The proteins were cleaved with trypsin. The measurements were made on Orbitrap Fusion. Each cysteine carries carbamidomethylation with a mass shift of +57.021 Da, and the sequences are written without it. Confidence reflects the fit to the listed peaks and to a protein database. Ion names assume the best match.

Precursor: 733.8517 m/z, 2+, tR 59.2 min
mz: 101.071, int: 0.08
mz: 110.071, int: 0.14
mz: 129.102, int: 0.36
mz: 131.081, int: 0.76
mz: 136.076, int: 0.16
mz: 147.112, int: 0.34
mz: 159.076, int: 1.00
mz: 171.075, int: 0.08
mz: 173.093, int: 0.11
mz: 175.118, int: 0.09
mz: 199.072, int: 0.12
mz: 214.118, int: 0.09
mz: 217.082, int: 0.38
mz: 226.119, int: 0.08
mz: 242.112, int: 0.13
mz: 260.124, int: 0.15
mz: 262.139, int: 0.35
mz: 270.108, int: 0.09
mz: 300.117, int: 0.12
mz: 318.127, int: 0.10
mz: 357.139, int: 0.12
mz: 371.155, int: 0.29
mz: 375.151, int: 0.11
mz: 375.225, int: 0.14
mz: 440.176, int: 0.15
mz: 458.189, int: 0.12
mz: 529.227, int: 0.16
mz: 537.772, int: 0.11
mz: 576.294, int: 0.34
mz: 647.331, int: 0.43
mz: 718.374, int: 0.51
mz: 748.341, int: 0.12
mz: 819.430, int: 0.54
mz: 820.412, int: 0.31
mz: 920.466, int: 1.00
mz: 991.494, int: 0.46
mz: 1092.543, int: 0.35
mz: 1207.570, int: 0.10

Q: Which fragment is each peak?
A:
- y1, 147.112
- y2, 262.139
- y3, 375.225
- y5, 576.294
- y6, 647.331
- y7, 718.374
- y8, 819.430
- y9, 920.466
- y10, 991.494
- y11, 1092.543
- y12, 1207.570
- b2, 159.076
- b3, 260.124
- b4, 375.151
- y1-H2O, 129.102
- y11-H2O 2+, 537.772
- b3-H2O, 242.112
- b4-H2O, 357.139
- b5-H2O, 458.189
- b6-H2O, 529.227
- a2, 131.081
- int(AT), 173.093
- int(TD-H2O), 199.072
- int(TD), 217.082
- int(TDT-H2O), 300.117
- int(TDT), 318.127

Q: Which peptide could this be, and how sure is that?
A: SATDTATTAASNLDK (0.99)